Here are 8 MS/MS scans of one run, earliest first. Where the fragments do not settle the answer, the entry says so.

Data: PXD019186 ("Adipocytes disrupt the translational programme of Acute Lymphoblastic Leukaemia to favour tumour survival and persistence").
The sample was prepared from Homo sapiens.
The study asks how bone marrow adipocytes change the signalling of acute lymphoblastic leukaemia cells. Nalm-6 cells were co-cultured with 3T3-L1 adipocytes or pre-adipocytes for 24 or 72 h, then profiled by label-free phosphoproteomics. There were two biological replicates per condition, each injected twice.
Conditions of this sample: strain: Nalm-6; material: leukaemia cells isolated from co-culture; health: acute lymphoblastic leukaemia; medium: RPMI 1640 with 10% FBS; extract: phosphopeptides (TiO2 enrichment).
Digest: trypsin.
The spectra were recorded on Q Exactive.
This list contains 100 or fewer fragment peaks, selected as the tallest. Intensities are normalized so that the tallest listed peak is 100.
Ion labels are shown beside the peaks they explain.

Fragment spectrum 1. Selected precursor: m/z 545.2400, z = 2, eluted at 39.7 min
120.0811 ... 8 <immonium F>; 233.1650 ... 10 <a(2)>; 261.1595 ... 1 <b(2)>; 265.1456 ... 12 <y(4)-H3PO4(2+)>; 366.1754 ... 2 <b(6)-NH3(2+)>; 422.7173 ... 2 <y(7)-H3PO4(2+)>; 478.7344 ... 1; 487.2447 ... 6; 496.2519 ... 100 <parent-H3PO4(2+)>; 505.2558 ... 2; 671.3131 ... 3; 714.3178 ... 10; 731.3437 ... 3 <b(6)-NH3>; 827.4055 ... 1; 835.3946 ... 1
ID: FISDRES[+79.9663]R, fairly confident
Precursor mass error: +0.2 ppm
From protein: Sodium-coupled neutral amino acid symporter 1 (SLC38A1, Q9H2H9)
Location: 43-50

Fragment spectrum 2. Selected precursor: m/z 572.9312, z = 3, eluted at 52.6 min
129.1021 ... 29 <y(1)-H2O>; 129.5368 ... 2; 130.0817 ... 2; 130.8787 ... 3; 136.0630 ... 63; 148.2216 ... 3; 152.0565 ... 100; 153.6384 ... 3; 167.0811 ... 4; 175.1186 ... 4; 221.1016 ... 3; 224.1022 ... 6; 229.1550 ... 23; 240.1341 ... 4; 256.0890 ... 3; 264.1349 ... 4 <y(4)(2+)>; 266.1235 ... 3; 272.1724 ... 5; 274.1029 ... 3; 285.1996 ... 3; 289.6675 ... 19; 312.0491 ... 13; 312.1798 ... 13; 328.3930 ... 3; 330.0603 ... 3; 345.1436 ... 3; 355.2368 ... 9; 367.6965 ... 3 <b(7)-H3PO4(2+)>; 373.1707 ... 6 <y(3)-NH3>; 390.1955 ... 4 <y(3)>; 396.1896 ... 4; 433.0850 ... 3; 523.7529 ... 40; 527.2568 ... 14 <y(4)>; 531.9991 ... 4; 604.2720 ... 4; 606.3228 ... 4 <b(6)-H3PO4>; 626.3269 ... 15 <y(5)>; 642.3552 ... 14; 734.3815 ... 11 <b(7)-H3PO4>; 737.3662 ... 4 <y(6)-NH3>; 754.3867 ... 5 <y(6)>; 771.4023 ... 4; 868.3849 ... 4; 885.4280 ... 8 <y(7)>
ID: [-17.0265]-QSKLS[+79.9663]PQMQVHQDK, fairly confident / [-17.0265]-QS[+79.9663]KLSPQMQVHQDK, doubtful
The site of the modification is ambiguous.
Precursor mass error: +0.9 ppm
From protein: Nucleosome-remodeling factor subunit BPTF (BPTF, Q12830)
Location: 2366-2379

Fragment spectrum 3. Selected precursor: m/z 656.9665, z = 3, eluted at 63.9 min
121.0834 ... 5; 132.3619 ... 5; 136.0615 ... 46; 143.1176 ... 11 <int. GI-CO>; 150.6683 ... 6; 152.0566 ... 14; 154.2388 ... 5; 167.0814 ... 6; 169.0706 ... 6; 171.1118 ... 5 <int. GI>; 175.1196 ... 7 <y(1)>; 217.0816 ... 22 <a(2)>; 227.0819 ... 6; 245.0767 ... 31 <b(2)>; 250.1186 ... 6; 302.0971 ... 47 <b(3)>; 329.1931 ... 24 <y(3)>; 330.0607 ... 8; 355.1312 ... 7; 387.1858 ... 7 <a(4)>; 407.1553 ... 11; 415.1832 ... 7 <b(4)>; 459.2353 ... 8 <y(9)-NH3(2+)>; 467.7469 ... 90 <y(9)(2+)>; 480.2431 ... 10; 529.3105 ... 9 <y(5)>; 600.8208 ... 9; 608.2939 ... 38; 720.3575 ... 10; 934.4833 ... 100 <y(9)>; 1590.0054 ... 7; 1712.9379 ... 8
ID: DEGIQES[+79.9663]PVPNGHSLPGR, fairly confident
Precursor mass error: +1.9 ppm
From protein: Paired box protein Pax-5 (PAX5, Q02548)
Location: 200-217

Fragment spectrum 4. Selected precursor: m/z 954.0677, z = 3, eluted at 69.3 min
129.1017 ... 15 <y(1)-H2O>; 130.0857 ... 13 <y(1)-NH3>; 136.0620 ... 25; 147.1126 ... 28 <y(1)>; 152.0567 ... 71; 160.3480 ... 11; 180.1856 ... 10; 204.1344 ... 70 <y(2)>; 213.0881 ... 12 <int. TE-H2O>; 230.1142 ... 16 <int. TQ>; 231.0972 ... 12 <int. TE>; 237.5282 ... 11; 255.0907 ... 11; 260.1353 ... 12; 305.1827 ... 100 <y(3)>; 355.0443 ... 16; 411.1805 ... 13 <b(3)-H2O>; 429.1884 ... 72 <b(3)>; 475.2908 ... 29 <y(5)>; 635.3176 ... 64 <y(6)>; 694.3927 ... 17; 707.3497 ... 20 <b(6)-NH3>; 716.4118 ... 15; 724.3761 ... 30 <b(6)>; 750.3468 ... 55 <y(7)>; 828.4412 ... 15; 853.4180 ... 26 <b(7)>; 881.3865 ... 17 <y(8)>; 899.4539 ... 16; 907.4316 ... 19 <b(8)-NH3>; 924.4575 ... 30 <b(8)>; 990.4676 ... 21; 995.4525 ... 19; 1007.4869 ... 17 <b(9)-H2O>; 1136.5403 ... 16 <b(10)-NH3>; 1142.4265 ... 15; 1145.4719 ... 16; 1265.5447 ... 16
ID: QYHPVVEATQNTESNS[+79.9663]NMDC[+57.0215]GLTGK, tentative / QYHPVVEATQNTES[+79.9663]NSNMDC[+57.0215]GLTGK, doubtful / QYHPVVEATQNT[+79.9663]ESNSNMDC[+57.0215]GLTGK, doubtful
The site of the modification is ambiguous.
From protein: Lysine-specific demethylase 9 (RSBN1, Q5VWQ0)
Location: 703-727

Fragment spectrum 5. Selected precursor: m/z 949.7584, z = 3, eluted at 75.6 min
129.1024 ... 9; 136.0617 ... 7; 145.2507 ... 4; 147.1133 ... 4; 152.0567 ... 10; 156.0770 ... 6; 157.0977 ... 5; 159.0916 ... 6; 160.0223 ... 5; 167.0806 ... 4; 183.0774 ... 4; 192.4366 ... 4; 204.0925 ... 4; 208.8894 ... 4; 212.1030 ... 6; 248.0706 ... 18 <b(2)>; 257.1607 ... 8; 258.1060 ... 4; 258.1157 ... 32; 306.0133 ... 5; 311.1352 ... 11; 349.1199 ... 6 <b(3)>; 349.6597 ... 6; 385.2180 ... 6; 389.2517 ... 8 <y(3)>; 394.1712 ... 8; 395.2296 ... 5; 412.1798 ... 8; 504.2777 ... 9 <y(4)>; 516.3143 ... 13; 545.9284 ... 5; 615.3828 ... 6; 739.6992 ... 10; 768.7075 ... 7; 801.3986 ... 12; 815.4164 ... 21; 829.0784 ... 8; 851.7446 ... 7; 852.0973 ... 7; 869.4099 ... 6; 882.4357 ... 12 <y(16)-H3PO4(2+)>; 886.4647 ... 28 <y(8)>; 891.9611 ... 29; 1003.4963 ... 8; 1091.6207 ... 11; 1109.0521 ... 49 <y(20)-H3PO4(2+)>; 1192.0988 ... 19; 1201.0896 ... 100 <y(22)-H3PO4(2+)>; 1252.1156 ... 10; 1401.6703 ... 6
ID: SC[+57.0215]TPSPDQIS[+79.9663]HRASLEDAPVDDLTR, tentative / SC[+57.0215]TPSPDQISHRAS[+79.9663]LEDAPVDDLTR, tentative
The site of the modification is ambiguous.
From protein: Zinc finger CCCH-type antiviral protein 1 (ZC3HAV1, Q7Z2W4)
Location: 271-295

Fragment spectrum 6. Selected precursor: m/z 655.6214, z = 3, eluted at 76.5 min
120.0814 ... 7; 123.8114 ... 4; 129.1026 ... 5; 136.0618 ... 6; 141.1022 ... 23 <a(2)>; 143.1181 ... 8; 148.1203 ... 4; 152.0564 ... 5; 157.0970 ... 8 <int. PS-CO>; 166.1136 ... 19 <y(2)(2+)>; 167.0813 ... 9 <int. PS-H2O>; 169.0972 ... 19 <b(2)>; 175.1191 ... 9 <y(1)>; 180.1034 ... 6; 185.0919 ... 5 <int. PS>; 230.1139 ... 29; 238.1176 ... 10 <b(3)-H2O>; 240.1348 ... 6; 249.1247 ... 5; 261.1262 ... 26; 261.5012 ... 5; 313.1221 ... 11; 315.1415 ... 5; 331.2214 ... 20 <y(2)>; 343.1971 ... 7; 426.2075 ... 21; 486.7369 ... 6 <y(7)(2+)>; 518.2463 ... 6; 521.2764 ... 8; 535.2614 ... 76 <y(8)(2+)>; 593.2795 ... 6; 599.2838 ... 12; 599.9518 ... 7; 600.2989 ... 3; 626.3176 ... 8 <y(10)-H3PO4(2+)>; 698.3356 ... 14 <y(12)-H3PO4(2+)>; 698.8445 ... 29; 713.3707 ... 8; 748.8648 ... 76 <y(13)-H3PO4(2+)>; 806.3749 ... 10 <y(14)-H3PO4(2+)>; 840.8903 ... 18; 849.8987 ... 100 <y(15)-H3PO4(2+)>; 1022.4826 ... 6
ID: APSDTGSLS[+79.9663]PPWDQDRR, fairly confident
Precursor mass error: -0.1 ppm
From protein: Melanoma inhibitory activity protein 2 (MIA2, Q96PC5)
Location: 1196-1212

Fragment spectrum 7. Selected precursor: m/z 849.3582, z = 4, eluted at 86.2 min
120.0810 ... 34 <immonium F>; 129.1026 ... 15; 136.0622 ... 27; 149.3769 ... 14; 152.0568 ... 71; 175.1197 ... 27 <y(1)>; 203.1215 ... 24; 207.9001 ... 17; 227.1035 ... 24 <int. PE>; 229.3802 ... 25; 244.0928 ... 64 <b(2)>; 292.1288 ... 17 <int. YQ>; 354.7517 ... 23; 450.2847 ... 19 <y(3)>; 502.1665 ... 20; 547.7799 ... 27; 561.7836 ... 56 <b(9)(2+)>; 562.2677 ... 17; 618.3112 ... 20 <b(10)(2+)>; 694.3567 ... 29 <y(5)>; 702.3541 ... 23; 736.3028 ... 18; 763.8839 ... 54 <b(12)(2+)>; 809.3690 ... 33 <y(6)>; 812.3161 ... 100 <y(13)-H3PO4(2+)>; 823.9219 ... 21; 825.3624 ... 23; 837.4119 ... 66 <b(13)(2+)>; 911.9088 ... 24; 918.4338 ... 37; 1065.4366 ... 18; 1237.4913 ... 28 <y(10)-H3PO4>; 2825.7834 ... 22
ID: DQLKEEEIHIYQFPEC[+57.0215]DS[+79.9663]DEDEDFKR, fairly confident
Precursor mass error: +0.5 ppm
From protein: Septin-1 (SEPTIN1, Q8WYJ6)
Location: 194-219

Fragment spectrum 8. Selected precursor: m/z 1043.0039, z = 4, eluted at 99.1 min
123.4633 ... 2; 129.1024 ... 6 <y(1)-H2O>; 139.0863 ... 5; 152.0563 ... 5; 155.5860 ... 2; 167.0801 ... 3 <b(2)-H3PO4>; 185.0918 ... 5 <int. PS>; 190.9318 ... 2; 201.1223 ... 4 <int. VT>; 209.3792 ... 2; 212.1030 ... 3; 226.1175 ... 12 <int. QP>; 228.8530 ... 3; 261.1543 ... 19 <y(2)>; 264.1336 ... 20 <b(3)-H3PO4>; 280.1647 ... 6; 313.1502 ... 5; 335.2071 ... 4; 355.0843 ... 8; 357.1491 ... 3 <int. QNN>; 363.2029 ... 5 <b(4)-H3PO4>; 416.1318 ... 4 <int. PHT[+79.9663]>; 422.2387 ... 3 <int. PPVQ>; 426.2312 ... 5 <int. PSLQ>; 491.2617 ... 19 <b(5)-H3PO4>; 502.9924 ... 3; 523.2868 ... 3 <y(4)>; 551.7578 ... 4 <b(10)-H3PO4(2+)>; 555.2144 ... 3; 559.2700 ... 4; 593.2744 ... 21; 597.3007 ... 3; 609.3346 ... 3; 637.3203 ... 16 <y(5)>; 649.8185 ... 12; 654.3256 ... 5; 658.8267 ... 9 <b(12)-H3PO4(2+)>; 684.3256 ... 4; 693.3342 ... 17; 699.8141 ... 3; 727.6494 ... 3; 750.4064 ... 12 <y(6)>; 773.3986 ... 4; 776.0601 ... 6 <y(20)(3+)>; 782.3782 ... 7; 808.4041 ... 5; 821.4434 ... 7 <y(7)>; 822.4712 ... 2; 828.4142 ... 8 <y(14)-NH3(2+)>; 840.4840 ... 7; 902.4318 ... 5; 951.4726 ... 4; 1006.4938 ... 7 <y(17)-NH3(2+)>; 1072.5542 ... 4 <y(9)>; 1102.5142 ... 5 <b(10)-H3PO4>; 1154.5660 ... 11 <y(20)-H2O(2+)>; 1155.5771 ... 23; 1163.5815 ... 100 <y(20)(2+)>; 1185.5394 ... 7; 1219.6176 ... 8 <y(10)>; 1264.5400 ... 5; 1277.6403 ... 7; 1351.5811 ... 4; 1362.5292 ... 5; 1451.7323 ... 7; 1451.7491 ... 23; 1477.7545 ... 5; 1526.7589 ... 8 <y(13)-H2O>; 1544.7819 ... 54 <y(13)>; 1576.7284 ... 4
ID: S[+79.9663]PPVQPHT[+79.9663]PVTISLGTAPSLQNNQPVEFNHAINYVNK, fairly confident
Precursor mass error: +1.1 ppm
From protein: Paired amphipathic helix protein Sin3a (SIN3A, Q96ST3)
Location: 277-313